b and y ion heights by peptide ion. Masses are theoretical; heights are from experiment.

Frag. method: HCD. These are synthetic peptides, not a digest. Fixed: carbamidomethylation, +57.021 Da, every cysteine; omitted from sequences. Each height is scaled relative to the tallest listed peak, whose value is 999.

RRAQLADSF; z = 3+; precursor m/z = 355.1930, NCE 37
406.230 999 b7++; 166.086 674 y1+
256.656 350 b4++; 348.717 225 b6++
313.198 178 b5++; 384.247 91 b3+
192.627 41 b3++; 253.118 33 y2+
625.389 32 b5+; 157.108 24 b2++

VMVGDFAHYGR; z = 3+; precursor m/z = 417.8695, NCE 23
511.246 999 y9++; 461.712 334 y8++
576.766 272 y10++; 231.116 157 b2+
603.300 68 y5+; 375.688 65 y6++
532.263 64 y4+; 433.201 51 y7++
922.417 48 y8+; 395.204 44 y3+
232.140 28 y2+; 175.119 15 y1+
750.368 14 y6+; 302.154 8 y5++
266.635 8 y4++

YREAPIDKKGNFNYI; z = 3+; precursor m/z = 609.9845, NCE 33
767.394 999 b13++; 520.251 961 b4+
309.156 635 b5++; 845.415 515 b7+
295.165 431 y2+; 710.373 390 b12++
848.926 296 b14++; 730.388 257 b6+
132.102 243 y1+; 636.838 146 b11++
973.510 99 b8+; 449.214 97 b3+
260.629 76 b4++; 617.304 75 b5+
320.172 59 b2+; 579.817 43 b10++
423.211 41 b7++; 690.370 38 y12++
1101.605 34 b9+; 1098.558 31 y9+
983.531 24 y8+; 855.436 22 y7+
365.698 22 b6++; 487.259 16 b8++
606.325 16 y10++; 556.277 14 y4+
409.208 14 y3+

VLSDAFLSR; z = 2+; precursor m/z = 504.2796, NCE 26
795.400 999 y7+; 213.160 249 b2+
908.484 102 y8+; 708.367 98 y6+
593.341 94 y5+; 522.303 75 y4+
375.235 35 y3+; 454.745 34 y8++
262.151 24 y2+; 300.192 24 b3+
175.119 12 y1+; 486.256 12 b5+
415.219 12 b4+; 398.203 9 y7++
633.324 8 b6+

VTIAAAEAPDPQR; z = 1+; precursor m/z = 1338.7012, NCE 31
400.230 999 y3+; 683.347 101 y6+
175.119 55 y1+; 612.310 18 y5+
456.282 14 b5+; 385.245 9 b4+
727.398 8 b8+

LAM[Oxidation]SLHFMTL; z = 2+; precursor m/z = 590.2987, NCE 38
185.128 999 b2+; 233.150 927 y2+
132.102 748 y1+; 669.339 746 b6+
335.173 361 b6++; 648.317 360 y5+
816.407 305 b7+; 419.196 159 b4+
332.164 157 b3+; 532.280 143 b5+
848.433 128 y7+; 995.469 119 y8+
1066.506 101 y9+; 947.448 86 b8+
408.707 65 b7++; 761.401 41 y6+
1048.495 39 b9+; 364.190 38 y3+

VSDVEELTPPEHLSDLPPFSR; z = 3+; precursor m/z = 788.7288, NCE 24
746.383 999 y13++; 796.907 345 y14++
982.492 242 y17++; 918.468 193 y8+
917.970 172 y16++; 302.135 148 b3+
853.449 95 y15++; 603.325 89 y5+
401.203 71 b4+; 1089.539 67 y19++
772.372 56 b7+; 187.108 52 b2+
716.409 51 y6+; 530.246 49 b5+
873.420 46 b8+; 697.857 43 y12++
659.288 42 b6+; 1032.026 40 y18++
1133.055 36 y20++; 1491.759 27 y13+
767.375 24 b14++; 1031.552 15 y9+
723.859 11 b13++; 831.436 11 y7+
584.809 11 y10++; 506.272 10 y4+
302.166 9 y5++; 1394.706 9 y12+
1168.611 7 y10+; 881.431 7 b16++
262.151 5 y2+; 667.317 5 b12++
175.119 5 y1+; 1333.627 4 b12+

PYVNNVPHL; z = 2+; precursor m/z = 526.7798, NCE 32
366.214 999 y3+; 261.123 425 b2+
792.436 234 y7+; 269.161 190 y2+
693.368 149 y6+; 955.500 130 y8+
588.278 88 b5+; 687.346 87 b6+
360.192 64 b3+; 465.282 50 y4+
579.325 39 y5+; 461.233 36 b8++
784.399 33 b7+; 474.235 33 b4+
132.102 14 y1+; 921.458 7 b8+
478.253 6 y8++; 396.722 4 y7++

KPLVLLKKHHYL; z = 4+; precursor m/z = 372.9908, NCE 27
469.782 999 y7++; 526.324 964 y8++
339.239 938 b3+; 454.287 815 y11+++
413.240 674 y6++; 132.102 664 y1+
438.307 548 b4+; 632.400 451 y10++
575.858 380 y9++; 432.224 359 y3+
569.283 309 y4+; 295.165 301 y2+
226.155 296 b2+; 697.378 217 y5+

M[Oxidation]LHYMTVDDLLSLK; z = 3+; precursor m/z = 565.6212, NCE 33
803.451 999 y7+; 347.229 443 y3+
793.337 418 b6+; 460.313 398 y4+
688.424 311 y6+; 573.397 273 y5+
561.249 266 b4+; 692.289 257 b5+
398.186 234 b3+; 147.113 161 y1+
902.519 158 y8+; 260.197 140 y2+
1122.459 93 b9+; 397.172 80 b6++
1003.567 64 y9+; 281.128 34 b4++
346.648 31 b5++; 892.406 31 b7+
1007.432 19 b8+; 261.127 17 b2+
504.220 17 b8++; 1235.543 13 b10+
446.706 12 b7++; 561.733 12 b9++
287.202 10 y5++; 451.763 8 y8++
402.229 6 y7++

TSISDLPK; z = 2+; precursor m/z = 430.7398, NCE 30
559.309 999 y5+; 672.393 992 y6+
244.166 648 y2+; 189.087 467 b2+
759.425 426 y7+; 147.113 208 y1+
357.250 163 y3+; 472.277 91 y4+
336.700 76 y6++; 380.216 51 y7++

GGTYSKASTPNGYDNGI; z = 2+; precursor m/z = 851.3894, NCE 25
849.374 999 y8+; 853.405 678 b9+
752.357 317 b8+; 950.421 258 y9+
785.842 246 b16++; 665.325 228 b7+
1399.612 205 b14+; 1284.585 171 b13+
1064.501 148 b11+; 418.193 105 y4+
638.278 95 y6+

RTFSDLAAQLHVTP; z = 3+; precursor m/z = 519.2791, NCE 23
720.883 999 b13++; 116.071 577 y1+
607.283 464 b5+; 720.367 457 b6+
670.359 340 b12++; 791.405 229 b7+
765.425 226 y7+; 649.841 167 y12++
620.825 139 b11++; 694.388 126 y6+
836.462 95 y8+; 217.118 78 y2+
576.306 68 y11++; 396.206 65 b7++
862.442 63 b8+; 990.500 49 b9+
453.246 48 y4+; 431.725 46 b8++
1103.584 43 b10+; 304.145 39 b5++